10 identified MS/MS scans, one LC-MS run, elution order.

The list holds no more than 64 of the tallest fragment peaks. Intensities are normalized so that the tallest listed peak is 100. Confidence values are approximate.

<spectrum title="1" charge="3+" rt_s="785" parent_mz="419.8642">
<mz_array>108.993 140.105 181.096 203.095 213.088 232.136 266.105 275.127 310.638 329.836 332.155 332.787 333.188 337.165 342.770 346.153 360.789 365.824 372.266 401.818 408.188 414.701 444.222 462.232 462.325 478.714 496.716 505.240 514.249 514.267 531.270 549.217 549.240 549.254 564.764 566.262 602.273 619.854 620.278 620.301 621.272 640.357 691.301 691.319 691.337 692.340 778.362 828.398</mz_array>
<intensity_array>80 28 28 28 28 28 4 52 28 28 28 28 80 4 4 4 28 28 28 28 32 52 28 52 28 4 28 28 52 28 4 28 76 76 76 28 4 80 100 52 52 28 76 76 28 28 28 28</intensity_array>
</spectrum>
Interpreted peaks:
232.136 y2 +GR
333.188 y3 +T
462.232 y4 +E
549.254 y5 +S
275.127 y5^2
620.301 y6 +A
691.337 y7 +A
828.398 y8 +H
414.701 y8^2
514.249 y10^2 +AQ
564.764 y11^2 +T
444.222 y4-H2O
602.273 y6-H2O
337.165 y7-H2O^2
505.240 y10-H2O^2
213.088 b2-H2O
549.240 b5-H2O
620.278 b6-H2O
621.272 b6-NH3
310.638 b6-H2O^2
691.319 b7-H2O
346.153 b7-H2O^2
778.362 b8-H2O
Hits:
- ETAQHAASETGR	near certain, 99%
Modifications: none
Formula: C49H80N18O21
Protein's organism: Lolium multiflorum
Order not fixed by the main ion series: A3-Q4, G11-R12

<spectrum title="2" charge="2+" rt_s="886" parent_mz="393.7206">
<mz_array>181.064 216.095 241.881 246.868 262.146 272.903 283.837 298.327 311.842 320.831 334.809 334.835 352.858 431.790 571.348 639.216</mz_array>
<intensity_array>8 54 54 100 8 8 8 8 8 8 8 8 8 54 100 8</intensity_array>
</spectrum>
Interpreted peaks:
262.146 y2 +DK
571.348 y5 +PIV
216.095 b2 +SQ
Hits:
- SQPIVDK	very likely, 90%
Modifications: none
Formula: C34H59N9O12
Order not fixed by the main ion series: S1-Q2, P3-V5, D6-K7

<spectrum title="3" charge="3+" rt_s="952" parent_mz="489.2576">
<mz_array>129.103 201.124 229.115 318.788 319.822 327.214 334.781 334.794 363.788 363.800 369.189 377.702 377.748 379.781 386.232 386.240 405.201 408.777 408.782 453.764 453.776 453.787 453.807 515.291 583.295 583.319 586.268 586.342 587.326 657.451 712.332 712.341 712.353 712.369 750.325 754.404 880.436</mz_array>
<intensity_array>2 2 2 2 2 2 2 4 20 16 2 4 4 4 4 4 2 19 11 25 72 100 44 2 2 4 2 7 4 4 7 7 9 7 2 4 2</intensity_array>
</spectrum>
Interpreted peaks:
386.240 y4
515.291 y5 +E
586.342 y6 +A
754.404 y8 +PA
377.702 y8^2
583.319 b5
712.353 b6 +E
405.201 b7^2 +P
880.436 b8 +A
129.103 y1-H2O
201.124 y2-NH3
369.189 y8-NH3^2
Hits:
- KPVEEEPAAEPAAK	very likely, 90%
Modifications: none
Formula: C64H104N16O23
Protein's organism: Lolium multiflorum
Order not fixed by the main ion series: K1-E5, P11-K14

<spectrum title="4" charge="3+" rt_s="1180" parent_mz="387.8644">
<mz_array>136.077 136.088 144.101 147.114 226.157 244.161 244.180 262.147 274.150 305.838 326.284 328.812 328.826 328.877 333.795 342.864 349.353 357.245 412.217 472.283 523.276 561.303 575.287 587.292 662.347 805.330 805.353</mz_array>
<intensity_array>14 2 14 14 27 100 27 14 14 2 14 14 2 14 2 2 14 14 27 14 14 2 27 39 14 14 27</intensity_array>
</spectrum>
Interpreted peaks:
147.114 y1 +K
244.161 y2 +P
357.245 y3 +I
472.283 y4 +D
587.292 y5 +D
226.157 b2 +KP
412.217 b4 +EG
575.287 b5 +Y
805.330 b7 +DD
136.077 Y immonium
Hits:
- KPEGYDDIPK	near certain, 99%
Modifications: none
Formula: C52H80N12O18
Order not fixed by the main ion series: K1-P2, E3-G4

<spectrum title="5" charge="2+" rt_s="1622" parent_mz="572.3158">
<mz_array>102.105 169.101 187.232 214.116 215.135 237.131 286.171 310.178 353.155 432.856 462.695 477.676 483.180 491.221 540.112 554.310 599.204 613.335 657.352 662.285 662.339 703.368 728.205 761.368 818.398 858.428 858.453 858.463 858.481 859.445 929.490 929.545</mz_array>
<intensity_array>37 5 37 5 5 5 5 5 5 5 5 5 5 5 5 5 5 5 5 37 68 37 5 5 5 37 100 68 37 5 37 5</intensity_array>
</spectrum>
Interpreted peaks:
662.339 y6
858.453 y8 +PV
929.490 y9 +A
215.135 b2 +TL
286.171 b3 +A
859.445 y8 13C
Hits:
- TLAPVLGSEEK	very likely, 90%
Modifications: none
Formula: C50H86N12O18
Protein's organism: Lolium multiflorum
Order not fixed by the main ion series: T1-L2, P4-V5, L6-K11

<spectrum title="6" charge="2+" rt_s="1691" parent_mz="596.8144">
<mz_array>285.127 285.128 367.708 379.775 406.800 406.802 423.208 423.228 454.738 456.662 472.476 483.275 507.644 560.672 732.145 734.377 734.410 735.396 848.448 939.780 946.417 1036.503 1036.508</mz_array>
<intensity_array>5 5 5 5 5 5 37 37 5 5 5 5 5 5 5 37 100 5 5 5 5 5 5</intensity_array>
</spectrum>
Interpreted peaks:
423.228 y3 +FEK
734.410 y6 +PTI
367.708 y6^2
848.448 y7 +N
1036.508 y9 +TS
Hits:
- GVTSNPTIFEK	very likely, 90%
Modifications: none
Formula: C53H85N13O18
Protein's organism: Lolium multiflorum
Order not fixed by the main ion series: G1-V2, T3-S4, P6-I8, F9-K11

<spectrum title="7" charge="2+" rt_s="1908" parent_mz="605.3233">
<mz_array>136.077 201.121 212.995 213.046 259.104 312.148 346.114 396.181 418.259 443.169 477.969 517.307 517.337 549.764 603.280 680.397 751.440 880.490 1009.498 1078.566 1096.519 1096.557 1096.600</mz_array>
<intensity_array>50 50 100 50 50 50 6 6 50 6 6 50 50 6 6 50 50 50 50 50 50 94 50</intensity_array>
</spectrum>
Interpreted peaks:
418.259 y4
517.337 y5 +V
680.397 y6 +Y
751.440 y7 +A
880.490 y8 +E
1009.498 y9 +E
1096.557 y10 +S
201.121 b2 +IS
1078.566 y10-H2O
312.148 b3-H2O
136.077 Y immonium
Hits:
- ISEEAYVSAIK	near certain, 99%
Modifications: none
Formula: C54H88N12O19
Protein's organism: Lolium multiflorum
Order not fixed by the main ion series: S8-K11

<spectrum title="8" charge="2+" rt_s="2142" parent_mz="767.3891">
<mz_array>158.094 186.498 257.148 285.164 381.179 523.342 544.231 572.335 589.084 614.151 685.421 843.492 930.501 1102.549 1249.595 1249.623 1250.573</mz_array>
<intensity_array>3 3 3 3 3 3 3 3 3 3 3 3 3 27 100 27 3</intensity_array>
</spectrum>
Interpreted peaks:
572.335 y6
685.421 y7 +L
843.492 y9 +SA
930.501 y10 +S
1102.549 y12 +GD
1249.623 y13 +F
285.164 b3 +NAV
158.094 a2
Hits:
- NAVFGDSSALSPGGVR	very likely, 90%
Modifications: none
Formula: C65H104N20O23
Order not fixed by the main ion series: N1-V3, G5-D6, S8-A9, S11-R16

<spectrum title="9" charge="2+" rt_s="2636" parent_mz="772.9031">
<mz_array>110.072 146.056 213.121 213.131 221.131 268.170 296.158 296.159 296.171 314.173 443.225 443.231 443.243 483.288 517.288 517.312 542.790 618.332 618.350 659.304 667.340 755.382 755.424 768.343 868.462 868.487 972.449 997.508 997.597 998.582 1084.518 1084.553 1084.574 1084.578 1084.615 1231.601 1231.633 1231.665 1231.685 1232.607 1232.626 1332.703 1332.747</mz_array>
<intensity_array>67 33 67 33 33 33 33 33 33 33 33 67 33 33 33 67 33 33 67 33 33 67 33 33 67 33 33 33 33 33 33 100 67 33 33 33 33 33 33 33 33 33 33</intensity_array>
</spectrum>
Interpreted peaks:
517.288 y5
618.350 y6 +T
755.424 y7 +H
868.487 y8 +L
997.508 y9 +E
1084.574 y10 +S
542.790 y10^2
1231.633 y11 +F
1332.703 y12 +T
213.121 b2 +[+42.0106]-AV
314.173 b3 +T
296.159 b3-H2O
443.231 b4-H2O
659.304 b6-H2O
110.072 H immonium
Hits:
- [+42.0106]-AVTFSELHTAEGLK	near certain, 99%
Modifications: acetylation on the N-terminus
Formula: C69H109N17O23
Order not fixed by the main ion series: A1-V2, A10-K14

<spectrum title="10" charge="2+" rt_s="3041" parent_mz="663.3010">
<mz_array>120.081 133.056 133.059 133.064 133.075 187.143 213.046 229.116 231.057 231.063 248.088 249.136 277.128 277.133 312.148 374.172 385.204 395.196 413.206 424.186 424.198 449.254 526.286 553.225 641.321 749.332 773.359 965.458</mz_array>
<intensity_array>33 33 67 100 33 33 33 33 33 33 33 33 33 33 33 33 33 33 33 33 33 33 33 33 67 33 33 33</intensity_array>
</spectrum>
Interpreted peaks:
133.059 y1 +N
248.088 y2 +D
773.359 y7
277.128 b2 +FE
424.186 b3 +F
553.225 b4 +E
749.332 b6 +PV
965.458 b8 +DT
231.063 y2-NH3
312.148 PVD internal
374.172 FEP internal
413.206 PVDT internal
526.286 PVDTI internal
120.081 F immonium
Hits:
- FEFEPVDTIDN	near certain, 99%
Modifications: none
Formula: C60H84N12O22
Protein's organism: Lolium multiflorum
Order not fixed by the main ion series: F1-E2, P5-V6, D7-T8

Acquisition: The sample originates from Lolium multiflorum. The sample: material: root. Digestion enzyme: trypsin. Instrument used: TripleTOF 6600.